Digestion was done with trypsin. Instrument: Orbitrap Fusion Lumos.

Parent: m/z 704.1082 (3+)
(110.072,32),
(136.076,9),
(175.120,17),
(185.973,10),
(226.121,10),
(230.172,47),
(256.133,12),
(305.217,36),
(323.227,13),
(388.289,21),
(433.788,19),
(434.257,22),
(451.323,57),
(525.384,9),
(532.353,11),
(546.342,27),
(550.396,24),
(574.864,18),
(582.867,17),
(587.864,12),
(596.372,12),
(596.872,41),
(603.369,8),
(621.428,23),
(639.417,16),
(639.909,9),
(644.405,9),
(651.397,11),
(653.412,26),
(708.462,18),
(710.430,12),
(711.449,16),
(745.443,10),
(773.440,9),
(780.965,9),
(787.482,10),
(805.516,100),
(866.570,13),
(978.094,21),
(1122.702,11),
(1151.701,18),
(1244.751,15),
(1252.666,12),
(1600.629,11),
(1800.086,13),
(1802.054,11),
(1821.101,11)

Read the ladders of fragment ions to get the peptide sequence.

Precursor: m/z 704.1082; charge: 3+; neutral mass: 2109.303 Da.

Beginning at water plus a proton (19.018), read the y ions from the C-terminus:
y1 451.323: +432.305 = K(+304.21)
y2 550.396: +99.073 = V
y3 621.428: +71.032 = A
y4 708.462: +87.034 = S
y5 805.516: +97.054 = P
y(n) 1244.751: +439.235 = an unread stretch
Taking the last y ion from MH+ leaves 865.56 = a gap that could be E + K(+304.21), after taking off the terminal +304.21

For the b series, read from the N-terminus and start from a proton (1.007):
b1 434.257: +433.250 = E with the terminal +304.21
b2 866.570: +432.313 = K(+304.21)

Combined: [+304.2071]-EK[+304.2071]{439.235}PSAVK[+304.2071]. These steps give only the mass of each gap.

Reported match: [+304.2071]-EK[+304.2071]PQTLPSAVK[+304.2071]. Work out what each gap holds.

PQTL weighs 439.243, for the gap of 439.235.
Total: 2109.298 Da calculated, 2109.303 Da from the precursor.

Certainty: 99%
Peak labels:
805.52,y5
451.32,y1
596.87,b5(2+)
305.22,intact tag
546.34,b4(2+)
653.41,b6(2+)
550.40,y2
621.43,y3
434.26,b1
433.79,b2(2+)
708.46,y4
1244.75,y9
866.57,b2
587.86,b5-H2O(2+)
256.13,PSA internal
226.12,PQ internal
745.44,b8(2+)
644.41,b6-H2O(2+)
780.97,b9(2+)